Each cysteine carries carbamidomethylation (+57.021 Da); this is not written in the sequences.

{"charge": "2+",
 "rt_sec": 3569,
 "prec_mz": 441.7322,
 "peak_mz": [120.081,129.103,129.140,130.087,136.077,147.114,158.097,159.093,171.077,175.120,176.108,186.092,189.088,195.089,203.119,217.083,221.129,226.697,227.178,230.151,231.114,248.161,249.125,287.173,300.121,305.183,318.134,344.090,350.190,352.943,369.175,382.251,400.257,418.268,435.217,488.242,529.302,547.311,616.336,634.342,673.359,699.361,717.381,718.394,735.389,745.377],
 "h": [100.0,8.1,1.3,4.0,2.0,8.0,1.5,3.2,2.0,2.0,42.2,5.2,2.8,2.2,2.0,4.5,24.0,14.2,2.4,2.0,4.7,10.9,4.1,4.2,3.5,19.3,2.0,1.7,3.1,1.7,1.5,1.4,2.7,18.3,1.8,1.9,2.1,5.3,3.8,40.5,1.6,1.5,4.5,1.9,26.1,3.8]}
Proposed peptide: FTSEIGTK
Reliability: 0.99
Modifications: none
Elemental formula: C39H63N9O14
Share of listed intensity explained: 75%
Bond coverage: 7 of 7
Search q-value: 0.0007
Observed mass: 881.450 Da
Interpreted peaks:
* 120.081 = F immonium
* 129.103 = y1-H2O
* 130.087 = y1-NH3
* 147.114 = y1
* 171.077 = internal TS-H2O
* 189.088 = internal TS
* 217.083 = internal SE
* 221.129 = a2
* 230.151 = y2-H2O
* 231.114 = b2-H2O
* 248.161 = y2
* 249.125 = b2
* 287.173 = y3-H2O
* 300.121 = internal TSE-H2O
* 305.183 = y3
* 318.134 = internal TSE
* 400.257 = y4-H2O
* 418.268 = y4
* 529.302 = y5-H2O
* 547.311 = y5
* 616.336 = y6-H2O
* 634.342 = y6
* 717.381 = y7-H2O
* 735.389 = y7

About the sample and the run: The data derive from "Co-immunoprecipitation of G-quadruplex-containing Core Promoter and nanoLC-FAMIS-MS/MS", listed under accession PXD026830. Derived from Homo sapiens. Sample details: strain: HEK293T; material: nuclear extract; extract: pull-down with biotinylated G4-containing core promoter DNA; treatment: vehicle (DMSO). Proteolytic enzyme: trypsin. Run on Orbitrap Exploris 480, fragmented with HCD.